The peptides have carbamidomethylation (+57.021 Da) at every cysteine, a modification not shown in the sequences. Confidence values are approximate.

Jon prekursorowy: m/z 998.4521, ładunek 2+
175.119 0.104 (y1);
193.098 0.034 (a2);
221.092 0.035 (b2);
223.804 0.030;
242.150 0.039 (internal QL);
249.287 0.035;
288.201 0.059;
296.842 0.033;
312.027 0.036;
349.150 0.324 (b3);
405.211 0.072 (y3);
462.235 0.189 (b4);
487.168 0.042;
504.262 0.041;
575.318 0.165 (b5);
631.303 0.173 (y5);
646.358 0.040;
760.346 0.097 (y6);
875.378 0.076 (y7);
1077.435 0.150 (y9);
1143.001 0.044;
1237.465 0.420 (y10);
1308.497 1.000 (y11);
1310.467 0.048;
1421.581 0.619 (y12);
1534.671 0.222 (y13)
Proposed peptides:
- GYQLLIACSDDEPETER - 0.99
Molecular formula: C83H130N22O33S | Mass error: +0.3 ppm | Explained intensity: 90% | Bond coverage: 12 of 16 | Order taken from the database: G1-Y2, S9-D10, P13-E14, T15-E16

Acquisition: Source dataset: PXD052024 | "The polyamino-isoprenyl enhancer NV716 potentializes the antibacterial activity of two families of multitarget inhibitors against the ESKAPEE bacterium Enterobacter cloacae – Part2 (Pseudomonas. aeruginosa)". Organism(s): Pseudomonas aeruginosa BWHPSA046. Digestion protease: trypsin. Data were collected on Q Exactive Plus. Where isotope peaks gave a fragment's charge, it was converted to its singly charged m/z.